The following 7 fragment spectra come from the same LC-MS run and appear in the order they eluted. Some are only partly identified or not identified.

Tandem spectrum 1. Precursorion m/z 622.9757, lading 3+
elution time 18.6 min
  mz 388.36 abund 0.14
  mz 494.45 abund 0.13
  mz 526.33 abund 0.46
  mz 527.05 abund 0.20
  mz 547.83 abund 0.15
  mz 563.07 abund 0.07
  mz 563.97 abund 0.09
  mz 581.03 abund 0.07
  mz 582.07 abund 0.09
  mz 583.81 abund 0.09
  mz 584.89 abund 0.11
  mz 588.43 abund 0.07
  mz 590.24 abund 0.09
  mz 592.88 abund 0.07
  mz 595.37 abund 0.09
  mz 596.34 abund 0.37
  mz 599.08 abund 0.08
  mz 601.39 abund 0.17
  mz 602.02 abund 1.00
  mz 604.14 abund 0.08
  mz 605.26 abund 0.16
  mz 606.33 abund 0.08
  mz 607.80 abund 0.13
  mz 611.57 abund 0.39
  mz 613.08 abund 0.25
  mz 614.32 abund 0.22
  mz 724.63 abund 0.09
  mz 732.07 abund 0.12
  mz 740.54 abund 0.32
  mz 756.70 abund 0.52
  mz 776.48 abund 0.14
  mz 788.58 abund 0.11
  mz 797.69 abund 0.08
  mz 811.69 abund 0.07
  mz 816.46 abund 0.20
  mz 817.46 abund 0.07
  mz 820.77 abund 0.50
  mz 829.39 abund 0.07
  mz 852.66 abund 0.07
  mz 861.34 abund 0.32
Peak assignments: none made
Plausible peptides: not identified

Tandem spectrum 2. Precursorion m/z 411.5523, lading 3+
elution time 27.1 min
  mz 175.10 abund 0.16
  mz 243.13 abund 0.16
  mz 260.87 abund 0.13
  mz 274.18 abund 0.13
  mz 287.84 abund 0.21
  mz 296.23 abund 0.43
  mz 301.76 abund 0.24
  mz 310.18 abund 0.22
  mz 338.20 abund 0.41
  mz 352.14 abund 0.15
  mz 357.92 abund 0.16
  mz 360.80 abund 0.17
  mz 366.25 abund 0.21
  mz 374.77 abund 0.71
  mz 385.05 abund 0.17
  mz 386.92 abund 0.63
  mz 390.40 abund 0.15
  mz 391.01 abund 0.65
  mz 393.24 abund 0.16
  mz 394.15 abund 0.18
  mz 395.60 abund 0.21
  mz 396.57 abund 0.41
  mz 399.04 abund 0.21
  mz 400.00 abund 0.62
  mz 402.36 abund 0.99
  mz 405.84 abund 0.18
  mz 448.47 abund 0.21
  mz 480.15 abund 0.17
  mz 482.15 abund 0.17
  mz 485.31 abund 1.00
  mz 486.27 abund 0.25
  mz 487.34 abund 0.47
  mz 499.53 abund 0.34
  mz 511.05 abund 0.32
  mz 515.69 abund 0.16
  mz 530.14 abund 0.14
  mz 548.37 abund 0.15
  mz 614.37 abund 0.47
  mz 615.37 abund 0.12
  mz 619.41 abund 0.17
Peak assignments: y1 = 175.10, b2-H2O = 296.23, b5²⁺ = 310.18, y2 = 338.20, b6²⁺ = 374.77, parent-H2O³⁺ = 405.84, b7²⁺ = 448.47, y3 = 485.31, y3+i = 486.27, b8²⁺ = 530.14, b4 = 548.37, y4 = 614.37, y4+i = 615.37, b5 = 619.41
Plausible peptides:
* [Carbamidomethyl]-KKAYAEFYR - 30%
* K[Carbamidomethyl]KAYAEFYR - 20%
* KK[Carbamidomethyl]AYAEFYR - 20%
* none of these - 30%
The fragments leave the site open.

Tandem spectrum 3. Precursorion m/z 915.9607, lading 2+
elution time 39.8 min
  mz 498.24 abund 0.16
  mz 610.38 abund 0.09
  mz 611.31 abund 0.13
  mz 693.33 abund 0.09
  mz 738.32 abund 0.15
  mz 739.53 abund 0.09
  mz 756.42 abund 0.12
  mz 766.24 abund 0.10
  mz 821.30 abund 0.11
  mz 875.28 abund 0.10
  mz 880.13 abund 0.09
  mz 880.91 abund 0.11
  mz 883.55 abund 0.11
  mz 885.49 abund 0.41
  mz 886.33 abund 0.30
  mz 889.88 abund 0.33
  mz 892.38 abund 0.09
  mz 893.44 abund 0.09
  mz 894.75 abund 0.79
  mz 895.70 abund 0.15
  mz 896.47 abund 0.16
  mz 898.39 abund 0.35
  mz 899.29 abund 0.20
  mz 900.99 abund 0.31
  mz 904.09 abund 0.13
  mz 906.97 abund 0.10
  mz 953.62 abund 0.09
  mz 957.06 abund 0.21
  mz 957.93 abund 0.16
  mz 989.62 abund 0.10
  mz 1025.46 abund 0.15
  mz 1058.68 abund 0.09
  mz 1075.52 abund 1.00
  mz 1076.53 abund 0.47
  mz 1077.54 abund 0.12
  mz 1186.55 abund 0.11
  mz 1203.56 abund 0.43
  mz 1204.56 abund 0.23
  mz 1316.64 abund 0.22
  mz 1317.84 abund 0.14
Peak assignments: b5-NH3 = 498.24, b6-H2O = 610.38, b6-NH3 = 611.31, y5 = 693.33, b7-H2O = 738.32, b7 = 756.42, y6 = 821.30, parent-H2O²⁺ = 906.97, y8 = 1075.52, y8+i = 1076.53, y9-NH3 = 1186.55, y9 = 1203.56, y9+i = 1204.56, y10 = 1316.64, y10+i = 1317.84
Plausible peptides:
* QSSIVIQPR[Deamidated]QC[Carbamidomethyl]TEQR - 40%
* none of these - 60%

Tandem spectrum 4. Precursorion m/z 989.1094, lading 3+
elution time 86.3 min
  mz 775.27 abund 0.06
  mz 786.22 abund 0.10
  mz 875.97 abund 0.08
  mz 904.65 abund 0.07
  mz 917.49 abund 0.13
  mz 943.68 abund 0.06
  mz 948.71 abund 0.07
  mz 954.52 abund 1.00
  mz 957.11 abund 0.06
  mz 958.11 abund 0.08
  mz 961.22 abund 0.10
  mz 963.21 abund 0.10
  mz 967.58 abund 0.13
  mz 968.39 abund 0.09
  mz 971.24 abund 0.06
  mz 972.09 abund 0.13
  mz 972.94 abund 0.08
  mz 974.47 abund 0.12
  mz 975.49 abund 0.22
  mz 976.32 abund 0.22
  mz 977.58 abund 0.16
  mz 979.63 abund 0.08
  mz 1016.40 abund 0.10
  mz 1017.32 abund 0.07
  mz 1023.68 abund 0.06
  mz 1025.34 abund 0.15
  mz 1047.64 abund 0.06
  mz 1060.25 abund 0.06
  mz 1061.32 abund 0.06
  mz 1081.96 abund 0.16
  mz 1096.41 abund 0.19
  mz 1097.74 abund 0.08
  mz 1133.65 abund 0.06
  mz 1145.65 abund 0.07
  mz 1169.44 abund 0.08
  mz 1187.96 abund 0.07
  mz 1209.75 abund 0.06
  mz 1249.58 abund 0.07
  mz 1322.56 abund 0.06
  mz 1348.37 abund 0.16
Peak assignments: b7-H2O = 786.22, b8 = 917.49, b17-H2O²⁺ = 957.11, y16²⁺ = 961.22, y17²⁺ = 1025.34, y18²⁺ = 1081.96
Plausible peptides:
* [Carbamyl]-MDADLSQLQTEVEEAVQEC[Carbamidomethyl]RNAEEK - 35%
* none of these - 65%

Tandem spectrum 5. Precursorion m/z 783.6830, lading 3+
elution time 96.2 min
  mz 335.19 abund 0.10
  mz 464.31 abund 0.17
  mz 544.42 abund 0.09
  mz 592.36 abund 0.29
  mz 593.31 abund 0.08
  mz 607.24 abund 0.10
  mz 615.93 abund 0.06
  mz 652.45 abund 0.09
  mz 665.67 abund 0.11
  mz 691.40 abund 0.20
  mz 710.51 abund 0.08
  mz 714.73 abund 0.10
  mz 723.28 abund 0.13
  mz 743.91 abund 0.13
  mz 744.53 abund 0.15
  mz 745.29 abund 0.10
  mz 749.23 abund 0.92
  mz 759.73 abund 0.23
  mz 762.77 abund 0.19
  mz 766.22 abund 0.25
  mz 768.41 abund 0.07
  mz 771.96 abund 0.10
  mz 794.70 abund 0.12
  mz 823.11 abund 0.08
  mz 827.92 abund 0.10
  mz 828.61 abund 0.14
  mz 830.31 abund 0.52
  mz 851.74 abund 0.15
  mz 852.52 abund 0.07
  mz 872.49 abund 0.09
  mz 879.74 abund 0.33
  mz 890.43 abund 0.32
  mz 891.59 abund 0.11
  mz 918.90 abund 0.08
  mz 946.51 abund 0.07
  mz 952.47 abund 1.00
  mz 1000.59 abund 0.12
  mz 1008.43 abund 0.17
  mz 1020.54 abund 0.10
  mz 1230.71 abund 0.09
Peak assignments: y2 = 335.19, y3 = 464.31, b5 = 544.42, y4 = 592.36, y4+i = 593.31, b12²⁺ = 665.67, y5 = 691.40, y6-H2O = 744.53, b14²⁺ = 794.70, b15²⁺ = 830.31, b8 = 872.49, b16²⁺ = 879.74, b9 = 1000.59, b18²⁺ or y17²⁺ = 1008.43, y8 = 1020.54, b11 = 1230.71
Plausible peptides:
* M[Oxidation]DAD[Dehydrated]LSQLQTEVEEAVQEC[Carbamidomethyl]R - 30%
* M[Oxidation]D[Dehydrated]ADLSQLQTEVEEAVQEC[Carbamidomethyl]R - 20%
* M[Oxidation]DADLSQLQT[Dehydrated]EVEEAVQEC[Carbamidomethyl]R - 15%
* M[Oxidation]DADLSQLQTE[Dehydrated]VEEAVQEC[Carbamidomethyl]R - 10%
* none of these - 25%
The fragments leave the site open.

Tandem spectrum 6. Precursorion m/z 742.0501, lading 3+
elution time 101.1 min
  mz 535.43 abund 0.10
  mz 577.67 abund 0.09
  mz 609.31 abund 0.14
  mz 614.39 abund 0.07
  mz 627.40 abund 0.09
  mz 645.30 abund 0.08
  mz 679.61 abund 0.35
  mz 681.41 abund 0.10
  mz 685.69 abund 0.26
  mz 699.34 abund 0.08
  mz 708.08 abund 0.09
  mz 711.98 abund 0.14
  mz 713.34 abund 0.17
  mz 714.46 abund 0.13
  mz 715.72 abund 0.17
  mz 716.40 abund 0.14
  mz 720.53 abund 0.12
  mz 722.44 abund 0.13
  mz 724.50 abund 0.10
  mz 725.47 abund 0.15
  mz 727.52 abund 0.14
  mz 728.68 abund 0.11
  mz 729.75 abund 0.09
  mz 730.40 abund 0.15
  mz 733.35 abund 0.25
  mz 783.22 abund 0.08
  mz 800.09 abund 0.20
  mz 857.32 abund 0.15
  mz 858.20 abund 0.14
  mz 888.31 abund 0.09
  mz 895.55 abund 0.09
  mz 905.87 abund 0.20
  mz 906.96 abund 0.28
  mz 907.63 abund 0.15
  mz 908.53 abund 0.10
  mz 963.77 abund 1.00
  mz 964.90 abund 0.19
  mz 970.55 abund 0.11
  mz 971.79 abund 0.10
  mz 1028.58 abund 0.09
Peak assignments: b5-NH3 or b10²⁺ = 609.31, y5-H2O = 645.30, y13²⁺ = 800.09, y14²⁺ = 857.32, y7 or b15²⁺ = 895.55, y15²⁺ = 906.96, y16²⁺ = 963.77
Plausible peptides:
* LK[Carbamidomethyl]LVDEAFQDLMTEVC[Carbamidomethyl]KK - 20%
* [Carbamidomethyl]-LKLVDEAFQDLMTEVC[Carbamidomethyl]KK - 15%
* none of these - 65%
The fragments leave the site open.

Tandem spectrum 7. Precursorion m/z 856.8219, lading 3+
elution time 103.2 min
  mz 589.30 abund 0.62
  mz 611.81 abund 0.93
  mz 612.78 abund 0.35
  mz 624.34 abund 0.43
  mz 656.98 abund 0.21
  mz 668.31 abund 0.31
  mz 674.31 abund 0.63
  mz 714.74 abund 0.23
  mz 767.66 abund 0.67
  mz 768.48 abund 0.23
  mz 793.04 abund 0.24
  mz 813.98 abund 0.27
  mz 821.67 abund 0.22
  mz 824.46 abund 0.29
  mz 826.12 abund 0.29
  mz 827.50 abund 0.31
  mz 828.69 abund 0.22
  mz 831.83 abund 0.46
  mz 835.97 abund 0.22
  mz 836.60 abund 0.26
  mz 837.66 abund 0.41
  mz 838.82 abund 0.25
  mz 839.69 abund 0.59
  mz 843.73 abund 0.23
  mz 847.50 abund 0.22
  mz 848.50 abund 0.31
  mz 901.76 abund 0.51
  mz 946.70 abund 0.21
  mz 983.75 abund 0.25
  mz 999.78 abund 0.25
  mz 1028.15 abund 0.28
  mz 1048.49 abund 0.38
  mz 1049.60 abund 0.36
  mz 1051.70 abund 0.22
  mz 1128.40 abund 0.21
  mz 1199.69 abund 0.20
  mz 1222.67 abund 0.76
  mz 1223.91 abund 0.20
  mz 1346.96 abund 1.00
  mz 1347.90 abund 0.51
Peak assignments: b12²⁺ = 589.30, b13²⁺ = 624.34, b7 = 668.31, b14²⁺ = 674.31, y7 = 767.66, y7+i = 768.48, b19²⁺ = 901.76, y9 = 983.75, b22²⁺ = 1048.49, y12 = 1222.67, b14 = 1346.96, b14+i = 1347.90
Plausible peptides:
* [Carbamyl]-GVAGALRPLLQGAVPAASEPPVLDVK - 35%
* none of these - 65%

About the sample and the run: Species of origin: Mus musculus. Proteomic study of mouse soleus muscle under altered gravity (spaceflight, hypergravity and hindlimb unloading) to find gravity-responsive proteins linked to muscle and bone loss. Muscles from male C57BL/6J mice were analysed against matched controls, and soluble and insoluble protein fractions appear to have been measured separately. Sample details: strain: C57BL/6J; material: soleus muscle; treatment: hypergravity. Digestion enzyme: trypsin. Acquisition was done on LTQ Orbitrap Elite. Fragments were measured at unit resolution, so match them within 0.5 m/z.